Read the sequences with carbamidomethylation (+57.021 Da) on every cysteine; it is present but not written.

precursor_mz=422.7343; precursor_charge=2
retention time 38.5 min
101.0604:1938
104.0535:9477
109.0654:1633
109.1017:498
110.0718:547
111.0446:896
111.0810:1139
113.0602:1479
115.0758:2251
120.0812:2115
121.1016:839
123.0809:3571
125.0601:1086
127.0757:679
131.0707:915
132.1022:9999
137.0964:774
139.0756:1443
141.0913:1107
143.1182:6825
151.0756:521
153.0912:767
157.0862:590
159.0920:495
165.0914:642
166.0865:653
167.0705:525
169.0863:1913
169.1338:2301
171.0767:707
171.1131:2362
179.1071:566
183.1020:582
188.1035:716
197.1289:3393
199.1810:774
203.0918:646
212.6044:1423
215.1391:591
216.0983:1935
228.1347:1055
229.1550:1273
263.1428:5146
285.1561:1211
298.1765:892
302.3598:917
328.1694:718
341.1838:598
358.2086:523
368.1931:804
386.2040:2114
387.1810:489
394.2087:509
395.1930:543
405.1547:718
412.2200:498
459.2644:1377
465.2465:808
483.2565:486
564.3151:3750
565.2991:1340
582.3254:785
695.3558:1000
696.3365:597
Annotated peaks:
132.10,y1 +L
263.14,y2 +M
459.26,y4 +PV
171.11,b2 +GL
285.16,b3 +N
386.20,b4 +T
483.26,b5 +P
582.33,b6 +V
368.19,b4-H2O
465.25,b5-H2O
564.32,b6-H2O
565.30,b6-NH3
695.36,b7-H2O
696.34,b7-NH3
143.12,a2
358.21,a4
169.13,internal PV-CO
188.10,internal NT-CO
197.13,internal PV
216.10,internal NT
228.13,internal LN
298.18,internal TPV
328.17,internal PVM
412.22,internal NTPV
104.05,imm M
Best candidate: GLNTPVML
Confidence: 0.99
Modified residues: none | Formula: C37H65N9O11S | Calculated mass: 843.4524 Da | Intensity explained: 60% | Cleavages seen: 6 of 7 | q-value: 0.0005 | Neutral mass: 843.454 Da | Order not shown by the fragments: G1-L2

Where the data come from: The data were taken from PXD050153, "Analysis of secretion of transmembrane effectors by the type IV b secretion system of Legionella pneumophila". The sample was sourced from Legionella pneumophila. Peptides were produced with trypsin as the protease. Fragmentation by HCD; spectra measured on Q Exactive.